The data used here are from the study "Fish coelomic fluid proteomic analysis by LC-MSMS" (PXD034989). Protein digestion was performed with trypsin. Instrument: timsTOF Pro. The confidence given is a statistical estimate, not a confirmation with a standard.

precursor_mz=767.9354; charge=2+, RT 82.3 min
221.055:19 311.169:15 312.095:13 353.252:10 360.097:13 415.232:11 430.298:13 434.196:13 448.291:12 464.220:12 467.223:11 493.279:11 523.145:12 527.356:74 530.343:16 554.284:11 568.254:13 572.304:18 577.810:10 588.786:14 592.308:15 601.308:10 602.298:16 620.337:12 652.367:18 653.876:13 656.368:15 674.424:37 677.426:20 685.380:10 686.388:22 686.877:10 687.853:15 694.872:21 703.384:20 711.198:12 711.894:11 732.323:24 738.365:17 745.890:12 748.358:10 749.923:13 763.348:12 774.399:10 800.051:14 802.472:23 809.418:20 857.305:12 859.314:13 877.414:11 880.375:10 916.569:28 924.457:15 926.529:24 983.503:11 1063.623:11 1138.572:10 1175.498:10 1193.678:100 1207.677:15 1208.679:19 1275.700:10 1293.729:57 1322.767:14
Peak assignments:
* 527.356 = y5
* 1293.729 = y12
* 674.424 = y6
* 802.472 = y7
* 602.298 = b6-H2O
* 311.169 = b3-H2O
* 430.298 = y4
* 415.232 = FPGL internal
* 1275.700 = y12-H2O
Best match: IQSGSFIQFPGLLK
Confidence in the match: 90%
Alternative assignments: none
Monoisotopic mass: 1533.8555 Da
Error: +0.5 ppm
Intensity explained: 23%
Cleavages seen: 5 of 13
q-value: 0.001
Protein: Fish-egg lectin-like (LOC113068356, A0A6P6MKE2)